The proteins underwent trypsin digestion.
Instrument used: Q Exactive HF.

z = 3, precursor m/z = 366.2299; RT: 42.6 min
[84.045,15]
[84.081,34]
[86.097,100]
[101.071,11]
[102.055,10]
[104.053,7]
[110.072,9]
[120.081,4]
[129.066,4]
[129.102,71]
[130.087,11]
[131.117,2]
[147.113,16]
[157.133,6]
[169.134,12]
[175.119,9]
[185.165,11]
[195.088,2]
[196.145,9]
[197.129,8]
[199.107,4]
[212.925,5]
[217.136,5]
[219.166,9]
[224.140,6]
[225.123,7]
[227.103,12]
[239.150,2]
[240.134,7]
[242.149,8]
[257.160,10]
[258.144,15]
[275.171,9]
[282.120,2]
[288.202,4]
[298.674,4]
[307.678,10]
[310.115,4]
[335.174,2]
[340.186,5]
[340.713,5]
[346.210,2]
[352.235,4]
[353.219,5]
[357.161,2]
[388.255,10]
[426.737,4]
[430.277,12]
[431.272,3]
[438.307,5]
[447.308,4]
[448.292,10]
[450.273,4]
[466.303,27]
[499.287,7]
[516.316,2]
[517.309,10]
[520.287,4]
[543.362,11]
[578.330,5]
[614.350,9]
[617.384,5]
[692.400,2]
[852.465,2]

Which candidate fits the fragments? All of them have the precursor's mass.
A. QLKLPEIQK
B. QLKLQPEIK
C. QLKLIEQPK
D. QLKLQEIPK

Chosen: A (QLKLPEIQK).

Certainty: secure, 99%
Peaks accounted for: 84.045 Imm-E-H2O | 84.081 Imm-K-NH3 | 86.097 Imm-L/I | 101.071 a1 | 102.055 Imm-E | 129.102 y1-H2O | 130.087 y1-NH3 | 147.113 y1 | 199.107 internal PE-CO | 224.140 b2-H2O | 225.123 b2-NH3 | 227.103 internal PE | 242.149 b2 | 257.160 y2-H2O | 258.144 y2-NH3 | 275.171 y2 | 298.674 y5-H2O 2+ | 307.678 y5 2+ | 340.186 internal LPE | 346.210 b6-H2O 2+ | 352.235 b3-H2O | 353.219 b3-NH3 | 388.255 y3 | 466.303 b4-NH3 | 499.287 y4-H2O | 614.350 y5 | 692.400 b6-NH3